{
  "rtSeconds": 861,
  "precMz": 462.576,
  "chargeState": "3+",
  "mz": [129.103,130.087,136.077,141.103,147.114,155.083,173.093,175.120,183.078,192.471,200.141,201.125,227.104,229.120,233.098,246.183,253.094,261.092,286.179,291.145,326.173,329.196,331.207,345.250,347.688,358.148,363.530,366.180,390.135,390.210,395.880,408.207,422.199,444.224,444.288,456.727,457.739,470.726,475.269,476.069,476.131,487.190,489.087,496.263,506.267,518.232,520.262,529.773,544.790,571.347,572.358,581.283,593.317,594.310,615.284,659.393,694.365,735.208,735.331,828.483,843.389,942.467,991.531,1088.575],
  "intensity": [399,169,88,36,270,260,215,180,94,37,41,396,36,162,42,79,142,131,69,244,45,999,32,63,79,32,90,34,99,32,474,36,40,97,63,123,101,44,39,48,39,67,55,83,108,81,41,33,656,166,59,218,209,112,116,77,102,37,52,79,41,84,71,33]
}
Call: EAPPM[+31.9898]EKPEVVK [high]
Elemental formula: C60H100N14O21S; Calculated monoisotopic mass: 1384.6908 Da; Neutral mass: 1384.706 Da; Residues the ladder does not order: E1-A2, E6-K7, P8-E9
Ions assigned: y1 147.114 | y2 246.183 | y3 345.250 | y5 571.347 | y5++ 286.179 | y7 828.483 | y8 991.531 | y8++ 496.263 | y9 1088.575 | y9++ 544.790 | y9+++ 363.530 | y10++ 593.317 | y10+++ 395.880 | y1-H2O 129.103 | y1-NH3 130.087 | b2-H2O 183.078 | a2 173.093 | int. PEV 326.173 | int. PPM[+31.9898] 358.148 | int. PM[+31.9898]E 390.135 | int. PPM[+31.9898]E 487.190 | int. PM[+31.9898]EK 518.232 | int. PPM[+31.9898]EK 615.284

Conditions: The sample was taken from Homo sapiens. Experimental condition: strain: HEK293T; material: cells; genotype: stable expression of C-terminal SFB-tagged SLX4IP; treatment: untreated; extract: tandem affinity purification (streptavidin and S-protein beads). Digested with trypsin. Measured on Q Exactive (HCD).